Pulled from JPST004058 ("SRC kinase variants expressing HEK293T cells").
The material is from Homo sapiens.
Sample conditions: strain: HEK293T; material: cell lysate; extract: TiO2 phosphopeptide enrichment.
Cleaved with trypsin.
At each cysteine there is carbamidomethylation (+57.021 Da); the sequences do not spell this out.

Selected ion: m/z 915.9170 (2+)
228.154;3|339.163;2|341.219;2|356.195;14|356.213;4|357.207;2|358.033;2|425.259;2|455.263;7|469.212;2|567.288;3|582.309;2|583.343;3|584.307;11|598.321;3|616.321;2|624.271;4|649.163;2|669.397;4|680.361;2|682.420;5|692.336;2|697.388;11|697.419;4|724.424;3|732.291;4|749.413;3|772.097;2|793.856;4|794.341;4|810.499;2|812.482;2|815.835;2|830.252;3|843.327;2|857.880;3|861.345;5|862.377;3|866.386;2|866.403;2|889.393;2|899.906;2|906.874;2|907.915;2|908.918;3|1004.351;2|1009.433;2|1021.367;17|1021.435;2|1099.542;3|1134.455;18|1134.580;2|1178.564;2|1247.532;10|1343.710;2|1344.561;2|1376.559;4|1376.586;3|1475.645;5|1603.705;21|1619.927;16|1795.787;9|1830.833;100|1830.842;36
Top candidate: VQQVELICEY(+79.97)NDLK (0.99)
Mass error: -4.2 ppm
Matched intensity: 61%
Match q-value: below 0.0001
Protein: Putative E3 ubiquitin-protein ligase UBR7 (UBR7, Q8N806)
Location: 367-380
Neutral mass: 1829.819 Da
Residues whose order the peaks leave open: Y10-K14
Assigned peaks: {"339.16": "b3-NH3", "356.20": "b3", "357.21": "y3-H2O", "455.26": "b4", "584.31": "b5", "624.27": "y9^2", "680.36": "b6-NH3", "697.39": "b6", "732.29": "y5", "843.33": "y6-H2O", "857.88": "y13-NH3^2", "861.35": "y6", "866.39": "y13^2", "1004.35": "y7-NH3", "1021.37": "y7", "1099.54": "b9", "1134.46": "y8", "1247.53": "y9", "1376.59": "y10", "1475.65": "y11", "1603.71": "y12", "1830.83": "precursor"}